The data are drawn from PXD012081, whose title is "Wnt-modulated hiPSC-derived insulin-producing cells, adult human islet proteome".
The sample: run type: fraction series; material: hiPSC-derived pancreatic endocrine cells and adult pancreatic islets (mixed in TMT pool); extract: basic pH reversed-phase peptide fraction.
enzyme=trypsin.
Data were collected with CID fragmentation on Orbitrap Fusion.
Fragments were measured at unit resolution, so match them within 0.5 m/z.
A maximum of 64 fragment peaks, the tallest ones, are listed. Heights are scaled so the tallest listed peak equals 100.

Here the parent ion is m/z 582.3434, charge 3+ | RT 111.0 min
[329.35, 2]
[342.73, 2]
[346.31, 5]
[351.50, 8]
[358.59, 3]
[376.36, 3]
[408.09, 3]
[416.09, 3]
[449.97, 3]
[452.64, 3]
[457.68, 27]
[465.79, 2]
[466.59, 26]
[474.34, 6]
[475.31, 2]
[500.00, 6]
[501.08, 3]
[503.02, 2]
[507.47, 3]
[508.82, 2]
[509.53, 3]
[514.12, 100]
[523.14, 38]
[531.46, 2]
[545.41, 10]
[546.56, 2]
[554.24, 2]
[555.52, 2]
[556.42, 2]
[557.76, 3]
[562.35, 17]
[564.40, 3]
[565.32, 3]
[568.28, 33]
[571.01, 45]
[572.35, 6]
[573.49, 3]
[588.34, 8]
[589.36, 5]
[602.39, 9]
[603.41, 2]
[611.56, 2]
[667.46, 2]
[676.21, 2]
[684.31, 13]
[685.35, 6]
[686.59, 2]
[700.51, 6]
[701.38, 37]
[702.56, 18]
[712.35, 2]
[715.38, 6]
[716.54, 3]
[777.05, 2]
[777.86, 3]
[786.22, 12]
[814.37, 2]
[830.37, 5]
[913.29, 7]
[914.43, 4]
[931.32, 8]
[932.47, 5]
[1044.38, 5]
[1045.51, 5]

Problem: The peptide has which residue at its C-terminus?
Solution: R, that is, arginine.

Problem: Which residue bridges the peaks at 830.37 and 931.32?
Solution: Here the gap is 100.95, a match for threonine (T) with its residue mass of 101.05.

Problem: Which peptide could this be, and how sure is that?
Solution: (tmt)-K(tmt)AVGTPMAASTPR (85%)

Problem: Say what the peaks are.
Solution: 602.39 y_6, 830.37 y_8, 931.32 y_9, 466.59 y_9++, 572.35 b_7++, 786.22 b_12++, 571.01 y_12-H2O++, 457.68 y_9-NH3++ or y_9-H2O++, 603.41 y_6 iso1, 932.47 y_9 iso1

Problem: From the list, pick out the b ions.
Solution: b7 and b12.

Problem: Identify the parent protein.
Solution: Kinesin-like protein KIF26A (KIF26A, Q9ULI4), residues 888 to 900.

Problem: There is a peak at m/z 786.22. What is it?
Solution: m/z 786.22 = b_12++; the first 12 residues (KAVGTPMAASTP), charge 2+.